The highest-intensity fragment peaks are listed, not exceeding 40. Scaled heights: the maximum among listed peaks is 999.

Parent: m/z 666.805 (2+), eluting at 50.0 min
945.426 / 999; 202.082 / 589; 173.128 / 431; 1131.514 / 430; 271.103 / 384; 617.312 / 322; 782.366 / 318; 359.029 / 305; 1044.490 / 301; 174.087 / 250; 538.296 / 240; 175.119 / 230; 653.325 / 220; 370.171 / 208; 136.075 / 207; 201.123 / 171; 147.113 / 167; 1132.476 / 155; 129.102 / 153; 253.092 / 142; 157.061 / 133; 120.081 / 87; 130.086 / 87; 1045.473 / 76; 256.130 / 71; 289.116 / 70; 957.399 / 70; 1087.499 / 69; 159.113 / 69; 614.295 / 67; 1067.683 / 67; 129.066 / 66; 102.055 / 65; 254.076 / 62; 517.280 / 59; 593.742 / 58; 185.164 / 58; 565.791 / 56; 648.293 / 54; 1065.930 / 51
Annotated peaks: 175.119 -> y1; 538.296 -> y4; 653.325 -> y5; 782.366 -> y6; 945.426 -> y7; 1044.490 -> y8; 1131.514 -> y9; 202.082 -> b2; 289.116 -> b3; 271.103 -> b3-18; 370.171 -> b4-18; 174.087 -> a2; 173.128 -> int TV-28; 201.123 -> int TV; 102.055 -> imm. E; 136.075 -> imm. Y
Best match: NSSVYEDYTVR
Probability: 99%
Mods: none
Chemical formula: C57H85N15O22
Monoisotopic mass: 1331.5994 Da
Explained intensity: 67%
Backbone bonds with an ion: 7 of 10
Protein match: Nitroreductase domain-containing protein (AXG93_406s1050, A0A176VB70)
Residues: 403-413

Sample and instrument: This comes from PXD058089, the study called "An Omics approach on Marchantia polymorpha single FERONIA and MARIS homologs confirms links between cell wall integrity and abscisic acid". The sample material stems from Marchantia polymorpha. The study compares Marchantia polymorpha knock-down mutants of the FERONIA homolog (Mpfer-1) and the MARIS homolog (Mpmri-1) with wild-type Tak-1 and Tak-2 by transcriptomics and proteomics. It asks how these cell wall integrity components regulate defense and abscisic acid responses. Experimental condition: run type: fraction series; material: thallus with rhizoids; pooled conditions: Tak-1, Tak-2, Mpfer-1, Mpmri-1; extract: strong cation exchange fractionation; fraction: SCX fraction 6. The proteins were cleaved with trypsin. For these measurements the instrument was Q Exactive Plus and fragmentation was done by HCD.